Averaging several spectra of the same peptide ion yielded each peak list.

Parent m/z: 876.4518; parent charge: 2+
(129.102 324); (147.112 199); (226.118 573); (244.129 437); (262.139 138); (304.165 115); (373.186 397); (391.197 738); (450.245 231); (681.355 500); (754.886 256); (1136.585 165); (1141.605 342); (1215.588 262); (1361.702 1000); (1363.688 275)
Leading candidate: DKFPQTELFRVEDK
Match confidence: 90%
Other candidates: -
Modifications: none; Elemental formula: C79H122N20O25; Backbone bonds with an ion: 6 of 13; Source protein: Thiosulfate-binding protein (cysP, P16700); Location: 298-311; Organism: Escherichia coli; Order taken from the database: D1-K2, P4-Q5, T6-V11
Identified fragments:
129.102 y1-H2O
147.112 y1
226.118 b2-H2O
244.129 b2
262.139 y2
373.186 b3-H2O
391.197 b3
681.355 b11^2
754.886 y12^2
1136.585 y9
1361.702 b11

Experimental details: organism=Escherichia coli. Which fragmentation method? HCD.